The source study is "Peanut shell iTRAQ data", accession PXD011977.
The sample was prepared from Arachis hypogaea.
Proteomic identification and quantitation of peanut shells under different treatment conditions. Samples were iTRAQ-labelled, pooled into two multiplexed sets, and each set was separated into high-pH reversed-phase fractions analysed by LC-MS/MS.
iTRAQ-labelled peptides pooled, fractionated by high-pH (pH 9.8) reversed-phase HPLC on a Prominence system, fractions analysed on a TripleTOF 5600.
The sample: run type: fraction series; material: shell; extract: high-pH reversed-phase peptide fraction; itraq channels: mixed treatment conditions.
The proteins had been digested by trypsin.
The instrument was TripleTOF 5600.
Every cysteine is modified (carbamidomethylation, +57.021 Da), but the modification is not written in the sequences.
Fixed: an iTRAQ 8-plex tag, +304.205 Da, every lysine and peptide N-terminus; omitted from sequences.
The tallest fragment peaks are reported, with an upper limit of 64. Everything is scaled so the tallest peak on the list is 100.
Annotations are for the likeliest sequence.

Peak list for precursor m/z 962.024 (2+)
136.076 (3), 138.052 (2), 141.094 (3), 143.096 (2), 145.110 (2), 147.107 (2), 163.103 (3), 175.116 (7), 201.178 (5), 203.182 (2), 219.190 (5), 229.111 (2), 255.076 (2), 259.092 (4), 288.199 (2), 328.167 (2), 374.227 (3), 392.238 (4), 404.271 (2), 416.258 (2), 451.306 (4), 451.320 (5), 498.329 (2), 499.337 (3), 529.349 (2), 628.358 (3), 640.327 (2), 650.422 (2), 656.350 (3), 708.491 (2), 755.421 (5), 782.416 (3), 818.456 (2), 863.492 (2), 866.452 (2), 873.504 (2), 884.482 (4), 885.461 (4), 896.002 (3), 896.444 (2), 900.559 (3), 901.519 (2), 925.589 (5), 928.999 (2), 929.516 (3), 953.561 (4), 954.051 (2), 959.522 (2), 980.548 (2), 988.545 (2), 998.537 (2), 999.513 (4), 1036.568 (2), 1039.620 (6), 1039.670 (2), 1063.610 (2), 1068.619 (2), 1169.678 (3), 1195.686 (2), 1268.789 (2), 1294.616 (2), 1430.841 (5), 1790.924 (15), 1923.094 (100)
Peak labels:
| m/z | ion |
|---|---|
| 175.116 | y1 +R |
| 288.199 | y2 +L |
| 416.258 | y4 +GA |
| 529.349 | y5 +L |
| 925.589 | y9 |
| 1039.620 | y10 +N |
| 392.238 | b1 +S |
| 656.350 | b3 +TY |
| 755.421 | b4 +V |
| 884.482 | b5 +E |
| 866.452 | b5-H2O |
| 628.358 | a3 |
| 136.076 | Imm-Y |
ID: STYVENPVSLLGALR 0.99
Calculated mass: 1922.0780 Da
Intensity explained: 16%
Bond coverage: 9 of 14
Observed mass: 1922.033 Da
Residues whose order the peaks leave open: T2-Y3, P7-L10, G12-A13